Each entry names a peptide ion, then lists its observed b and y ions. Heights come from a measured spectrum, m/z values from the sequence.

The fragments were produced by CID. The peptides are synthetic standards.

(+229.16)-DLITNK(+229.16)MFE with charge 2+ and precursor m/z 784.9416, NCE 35
(345.197 : 66) = b1
(458.281 : 32) = b2
(556.305 : 5) = y7++
(571.365 : 39) = b3
(572.361 : 45) = b6++
(637.881 : 95) = b7++
(672.413 : 13) = b4
(711.415 : 100) = b8++
(897.470 : 21) = y5
(998.518 : 58) = y6
(1111.602 : 29) = y7
(1224.686 : 39) = y8

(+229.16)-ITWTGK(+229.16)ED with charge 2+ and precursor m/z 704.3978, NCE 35
(343.254 : 32) = b1
(444.302 : 23) = b2
(533.274 : 2) = y7++
(573.358 : 48) = b6++
(620.345 : 7) = y3
(630.381 : 20) = b3
(637.879 : 100) = b7++
(677.367 : 41) = y4
(731.429 : 13) = b4
(778.414 : 31) = y5
(788.450 : 4) = b5
(964.494 : 29) = y6
(1065.541 : 72) = y7

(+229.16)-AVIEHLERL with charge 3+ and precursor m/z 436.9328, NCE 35
(288.203 : 8) = y2
(334.198 : 100) = y5++
(390.234 : 92) = b5++
(417.246 : 73) = y3
(446.776 : 12) = b6++
(504.795 : 4) = y8++
(511.298 : 12) = b7++
(513.360 : 42) = b3
(530.330 : 100) = y4
(642.402 : 85) = b4
(667.389 : 23) = y5
(779.461 : 4) = b5
(796.431 : 4) = y6

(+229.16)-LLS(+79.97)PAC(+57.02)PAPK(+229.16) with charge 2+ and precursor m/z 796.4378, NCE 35
(343.254 : 11) = b1
(376.276 : 11) = y1
(456.338 : 11) = b2
(473.328 : 40) = y2
(544.366 : 2) = y3
(623.337 : 4) = b3
(641.418 : 46) = y4
(720.389 : 7) = b4
(801.449 : 3) = y5
(872.486 : 3) = y6
(951.457 : 21) = b6
(969.539 : 100) = y7
(1048.510 : 2) = b7
(1119.547 : 13) = b8
(1136.537 : 3) = y8
(1216.600 : 5) = b9
(1249.621 : 4) = y9

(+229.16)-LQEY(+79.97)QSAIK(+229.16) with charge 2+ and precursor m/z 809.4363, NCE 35
(343.254 : 38) = b1
(376.276 : 100) = y1
(471.313 : 36) = b2
(489.360 : 43) = y2
(560.397 : 23) = y3
(574.284 : 1) = y7++
(600.355 : 37) = b3
(638.313 : 2) = y8++
(647.429 : 27) = y4
(775.488 : 11) = y5
(843.385 : 13) = b4
(971.444 : 18) = b5
(1018.517 : 28) = y6
(1058.476 : 6) = b6
(1129.513 : 50) = b7
(1147.560 : 12) = y7
(1242.597 : 69) = b8

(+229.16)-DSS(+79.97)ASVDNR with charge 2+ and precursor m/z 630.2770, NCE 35
(289.162 : 38) = y2
(331.167 : 1) = y6++
(345.197 : 7) = b1
(404.189 : 9) = y3
(432.229 : 3) = b2
(458.182 : 3) = y8++
(503.257 : 4) = y4
(590.289 : 35) = y5
(599.228 : 100) = b3
(661.326 : 12) = y6
(670.265 : 2) = b4
(757.297 : 3) = b5
(828.325 : 2) = y7
(856.365 : 3) = b6
(915.357 : 6) = y8
(971.392 : 29) = b7
(1085.435 : 4) = b8

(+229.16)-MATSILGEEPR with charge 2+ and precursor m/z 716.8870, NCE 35
(272.172 : 71) = y2
(361.211 : 18) = b1
(401.214 : 14) = y3
(432.248 : 14) = b2
(450.743 : 1) = y8++
(530.257 : 2) = y4
(533.295 : 12) = b3
(536.785 : 2) = y10++
(587.278 : 15) = y5
(620.328 : 16) = b4
(700.362 : 17) = y6
(733.412 : 23) = b5
(813.446 : 7) = y7
(846.496 : 28) = b6
(900.479 : 13) = y8
(903.517 : 11) = b7
(1001.526 : 19) = y9
(1032.560 : 42) = b8
(1072.563 : 32) = y10
(1161.602 : 100) = b9
(1258.655 : 5) = b10

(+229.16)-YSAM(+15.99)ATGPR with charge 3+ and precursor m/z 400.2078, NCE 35
(175.119 : 8) = y1
(272.172 : 8) = y2
(324.660 : 75) = y6++
(329.193 : 71) = y3
(360.179 : 38) = y7++
(403.695 : 4) = y8++
(430.241 : 67) = y4
(480.266 : 29) = b2
(501.278 : 100) = y5
(551.303 : 54) = b3
(648.313 : 17) = y6

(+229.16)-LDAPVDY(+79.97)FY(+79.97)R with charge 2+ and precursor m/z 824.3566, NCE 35
(343.254 : 16) = b1
(418.149 : 2) = y2
(458.281 : 100) = b2
(529.318 : 29) = b3
(560.201 : 2) = y7++
(565.217 : 4) = y3
(626.371 : 2) = b4
(653.233 : 2) = y9++
(725.440 : 11) = b5
(808.247 : 58) = y4
(840.466 : 47) = b6
(923.274 : 9) = y5
(1022.342 : 10) = y6
(1083.496 : 7) = b7
(1119.395 : 40) = y7
(1190.432 : 61) = y8
(1230.565 : 6) = b8
(1305.459 : 13) = y9
(1473.594 : 6) = b9

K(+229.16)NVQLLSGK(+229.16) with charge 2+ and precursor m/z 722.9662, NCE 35
(376.276 : 36) = y1
(406.763 : 2) = b5++
(433.297 : 45) = y2
(437.782 : 2) = y6++
(463.305 : 4) = b6++
(472.308 : 33) = b2
(487.316 : 2) = y7++
(506.821 : 2) = b7++
(520.329 : 100) = y3
(535.332 : 1) = b8++
(544.337 : 7) = y8++
(571.377 : 36) = b3
(633.413 : 62) = y4
(699.435 : 58) = b4
(746.497 : 38) = y5
(812.519 : 53) = b5
(874.556 : 40) = y6
(925.603 : 71) = b6
(973.624 : 34) = y7
(1012.635 : 29) = b7
(1069.657 : 21) = b8
(1087.667 : 22) = y8

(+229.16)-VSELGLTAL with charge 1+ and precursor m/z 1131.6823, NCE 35
(329.239 : 3) = b1
(416.271 : 6) = b2
(545.313 : 32) = b3
(658.397 : 36) = b4
(715.419 : 63) = b5
(716.419 : 3) = y7
(803.451 : 2) = y8
(828.503 : 100) = b6
(929.551 : 100) = b7
(1000.588 : 72) = b8

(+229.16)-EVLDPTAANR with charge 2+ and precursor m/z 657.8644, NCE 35
(359.213 : 5) = b1
(360.199 : 1) = y3
(458.281 : 5) = b2
(571.365 : 4) = b3
(629.337 : 100) = y6
(686.392 : 99) = b4
(744.363 : 2) = y7
(857.448 : 3) = y8
(955.530 : 1) = b7
(956.516 : 4) = y9
(1026.567 : 1) = b8
(1140.610 : 2) = b9

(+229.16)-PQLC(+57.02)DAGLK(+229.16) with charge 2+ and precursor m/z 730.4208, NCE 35
(376.276 : 23) = y1
(455.282 : 18) = b2
(489.360 : 6) = y2
(546.381 : 14) = y3
(568.366 : 11) = b3
(617.418 : 98) = y4
(843.423 : 100) = b5
(892.476 : 21) = y6
(914.460 : 9) = b6
(971.482 : 8) = b7
(1005.560 : 11) = y7
(1084.566 : 16) = b8
(1133.619 : 2) = y8